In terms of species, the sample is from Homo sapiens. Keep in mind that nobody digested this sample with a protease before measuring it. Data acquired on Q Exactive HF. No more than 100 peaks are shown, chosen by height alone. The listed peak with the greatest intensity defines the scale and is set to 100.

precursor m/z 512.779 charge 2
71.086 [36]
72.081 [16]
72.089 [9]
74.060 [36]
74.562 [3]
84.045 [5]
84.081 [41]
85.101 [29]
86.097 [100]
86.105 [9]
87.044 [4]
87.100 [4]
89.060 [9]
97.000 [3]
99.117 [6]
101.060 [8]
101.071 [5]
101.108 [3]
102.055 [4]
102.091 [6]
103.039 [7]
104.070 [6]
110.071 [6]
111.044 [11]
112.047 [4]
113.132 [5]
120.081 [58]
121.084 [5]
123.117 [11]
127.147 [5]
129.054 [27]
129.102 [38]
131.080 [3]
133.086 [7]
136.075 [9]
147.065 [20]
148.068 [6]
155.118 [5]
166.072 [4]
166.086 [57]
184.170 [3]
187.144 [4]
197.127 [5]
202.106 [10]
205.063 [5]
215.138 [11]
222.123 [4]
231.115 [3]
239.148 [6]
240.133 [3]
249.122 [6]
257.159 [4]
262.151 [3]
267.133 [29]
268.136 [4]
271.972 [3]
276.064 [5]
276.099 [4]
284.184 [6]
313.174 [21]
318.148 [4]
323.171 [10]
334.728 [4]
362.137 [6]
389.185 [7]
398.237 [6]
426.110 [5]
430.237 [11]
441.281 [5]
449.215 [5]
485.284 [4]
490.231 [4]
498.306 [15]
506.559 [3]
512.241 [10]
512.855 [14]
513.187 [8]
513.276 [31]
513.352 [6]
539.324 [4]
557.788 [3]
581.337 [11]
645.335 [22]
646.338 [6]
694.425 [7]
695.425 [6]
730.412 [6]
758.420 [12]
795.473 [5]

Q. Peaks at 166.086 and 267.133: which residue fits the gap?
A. The spacing comes out at 101.047. That corresponds to threonine (T), residue mass 101.048.

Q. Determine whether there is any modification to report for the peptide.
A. Yes, it is modified: oxidation on M6.

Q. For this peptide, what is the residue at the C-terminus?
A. Phenylalanine, F.

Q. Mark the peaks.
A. 166.086 y1 +F | 267.133 y2 +T | 257.159 b2 +KQ | 441.281 b4 +LA | 498.306 b5 +G | 645.335 b6 +M[+15.9949] | 323.171 b6(2+) | 758.420 b7 +I | 430.237 b8(2+) +T | 249.122 y2-18 | 239.148 b2-18 | 240.133 b2-17 | 581.337 b6-64 | 694.425 b7-64 | 795.473 b8-64 | 101.108 a1 | 276.099 AGM[+15.9949] internal | 318.148 GM[+15.9949]I internal | 389.185 LAGM[+15.9949] internal | 74.060 imm(T) | 84.045 imm(Q-17) | 84.081 imm(K-17) | 86.097 imm(L/I) | 101.071 imm(Q) | 120.081 imm(F) | 87.100 imm(L/I) M+1 | 121.084 imm(F) M+1 | 268.136 y2 M+1 | 646.338 b6 M+1 | 695.425 b7-64 M+1

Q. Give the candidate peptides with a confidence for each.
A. KQLAGM[+15.9949]ITF
Est. probability: 99%
Alternative assignments: none in contention

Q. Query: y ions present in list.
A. y1 and y2.

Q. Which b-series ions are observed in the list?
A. b2, b4, b5, b6, b7 and b8.